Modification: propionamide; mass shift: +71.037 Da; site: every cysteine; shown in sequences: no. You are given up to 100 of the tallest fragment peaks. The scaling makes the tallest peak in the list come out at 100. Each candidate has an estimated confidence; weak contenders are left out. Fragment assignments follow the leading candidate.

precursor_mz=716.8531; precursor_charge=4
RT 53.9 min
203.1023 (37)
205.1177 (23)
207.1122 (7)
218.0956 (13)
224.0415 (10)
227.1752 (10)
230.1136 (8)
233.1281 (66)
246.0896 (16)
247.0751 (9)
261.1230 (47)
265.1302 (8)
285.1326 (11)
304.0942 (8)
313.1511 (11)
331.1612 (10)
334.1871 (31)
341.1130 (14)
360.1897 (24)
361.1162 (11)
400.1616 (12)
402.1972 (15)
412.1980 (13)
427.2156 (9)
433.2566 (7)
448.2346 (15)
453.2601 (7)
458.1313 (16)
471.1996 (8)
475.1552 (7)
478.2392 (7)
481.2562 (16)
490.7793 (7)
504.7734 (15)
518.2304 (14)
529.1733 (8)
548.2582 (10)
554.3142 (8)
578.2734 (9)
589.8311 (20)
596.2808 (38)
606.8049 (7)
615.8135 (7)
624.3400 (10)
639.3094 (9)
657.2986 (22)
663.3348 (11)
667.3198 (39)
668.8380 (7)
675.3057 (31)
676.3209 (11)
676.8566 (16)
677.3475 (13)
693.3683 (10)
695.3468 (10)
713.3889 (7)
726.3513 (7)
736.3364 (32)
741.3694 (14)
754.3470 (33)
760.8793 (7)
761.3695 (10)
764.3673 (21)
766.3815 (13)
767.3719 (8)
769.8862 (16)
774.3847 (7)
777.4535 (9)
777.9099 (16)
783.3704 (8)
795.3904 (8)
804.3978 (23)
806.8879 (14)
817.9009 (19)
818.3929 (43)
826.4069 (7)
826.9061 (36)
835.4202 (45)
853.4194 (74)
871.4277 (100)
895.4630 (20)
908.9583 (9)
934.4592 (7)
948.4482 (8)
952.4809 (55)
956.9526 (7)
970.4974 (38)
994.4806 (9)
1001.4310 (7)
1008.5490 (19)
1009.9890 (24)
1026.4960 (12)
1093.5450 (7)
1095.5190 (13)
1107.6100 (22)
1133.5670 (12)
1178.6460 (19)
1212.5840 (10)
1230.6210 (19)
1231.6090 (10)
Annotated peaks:
mz,ion
205.1177,y2
675.3057,y6
871.4277,y8
970.4974,y9
1133.5670,y10
1230.6210,y11
615.8135,y11^2
994.4806,y18^2
203.1023,b2
331.1612,b3
402.1972,b4
764.3673,b7
760.8793,b14^2
817.9009,b15^2
657.2986,y6-H2O
853.4194,y8-H2O
427.2156,y8-H2O^2
952.4809,y9-H2O
606.8049,y11-H2O^2
313.1511,b3-H2O
334.1871,int. PVH
360.1897,int. PYV
361.1162,int. CEG
400.1616,int. HFD
433.2566,int. VPVH
471.1996,int. HFDA
481.2562,int. PVHF
596.2808,int. PVHFD
667.3198,int. PVHFDA
693.3683,int. PYVPVH
Sequence: TTQAN[Ammonia-loss]KHIIVACEGNPYVPVHFDASV
Assignment confidence: leaning
Measured neutral mass: 2863.383 Da

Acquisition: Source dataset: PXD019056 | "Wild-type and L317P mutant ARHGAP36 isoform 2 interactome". The sample was obtained from Mus musculus. The sample: strain: NIH-3T3; material: fibroblast cells; treatment: retroviral transduction of ARHGAP36-LAP; time: 24 hours after transduction; medium: DMEM with 10% calf serum; extract: LAP tandem affinity purification (anti-GFP and S-protein beads), on-bead digest. The sample was digested using trypsin.